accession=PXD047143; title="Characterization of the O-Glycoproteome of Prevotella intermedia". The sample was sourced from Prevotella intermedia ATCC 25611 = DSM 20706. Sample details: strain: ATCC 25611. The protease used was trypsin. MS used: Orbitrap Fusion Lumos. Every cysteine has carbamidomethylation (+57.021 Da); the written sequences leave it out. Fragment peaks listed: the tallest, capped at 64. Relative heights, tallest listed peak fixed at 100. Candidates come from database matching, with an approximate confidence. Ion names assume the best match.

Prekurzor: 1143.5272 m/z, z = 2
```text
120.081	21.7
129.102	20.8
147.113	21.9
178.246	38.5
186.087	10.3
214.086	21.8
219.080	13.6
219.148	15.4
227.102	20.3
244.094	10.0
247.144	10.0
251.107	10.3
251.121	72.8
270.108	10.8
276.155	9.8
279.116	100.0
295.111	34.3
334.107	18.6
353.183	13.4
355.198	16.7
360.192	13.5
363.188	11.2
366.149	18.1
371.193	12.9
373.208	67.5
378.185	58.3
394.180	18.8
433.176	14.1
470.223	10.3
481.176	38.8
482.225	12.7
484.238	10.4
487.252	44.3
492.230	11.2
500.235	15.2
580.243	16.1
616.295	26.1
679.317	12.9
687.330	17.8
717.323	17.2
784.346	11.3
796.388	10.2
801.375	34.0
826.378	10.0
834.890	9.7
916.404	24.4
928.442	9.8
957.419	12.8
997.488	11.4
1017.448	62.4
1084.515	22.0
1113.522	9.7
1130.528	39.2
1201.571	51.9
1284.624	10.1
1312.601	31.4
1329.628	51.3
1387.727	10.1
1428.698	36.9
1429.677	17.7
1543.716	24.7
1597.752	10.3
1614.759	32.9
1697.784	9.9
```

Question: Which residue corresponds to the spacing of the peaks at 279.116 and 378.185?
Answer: The gap is 99.069, which matches valine (V), residue mass 99.068.

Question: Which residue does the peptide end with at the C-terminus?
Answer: That is lysine (K).

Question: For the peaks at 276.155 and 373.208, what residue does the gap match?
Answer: The interval measures 97.053 and matches proline (P), residue mass 97.053.

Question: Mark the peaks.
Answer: 147.113 y1 +K, 276.155 y2 +E, 373.208 y3 +P, 487.252 y4 +N, 616.295 y5 +E, 687.330 y6 +A, 801.375 y7 +N, 916.404 y8 +D, 1017.448 y9 +T, 1130.528 y10 +L, 1201.571 y11 +A, 1329.628 y12 +Q, 1428.698 y13 +V, 1543.716 y14 +D, 1614.759 y15 +A, 279.116 b2 +MF, 378.185 b3 +V, 957.419 b8, 129.102 y1-H2O, 355.198 y3-H2O, 470.223 y4-NH3, 784.346 y7-NH3, 1312.601 y12-NH3, 251.121 a2, 186.087 int NA, 219.080 int M(+15.99)A, 219.148 int FV-CO, 227.102 int PE, 244.094 int EN, 247.144 int FV, 295.111 int FM(+15.99), 334.107 int M(+15.99)AD, 366.149 int FM(+15.99)A, 394.180 int VFM(+15.99), 433.176 int M(+15.99)ADV, 481.176 int FM(+15.99)AD, 120.081 imm. F

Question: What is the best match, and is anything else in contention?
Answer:
  MFVFM(+15.99)ADVQALTDNAENPEK (98%)

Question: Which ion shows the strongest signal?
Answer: Identity of m/z 279.116: b2 - the first 2 residues (MF), charge 1+.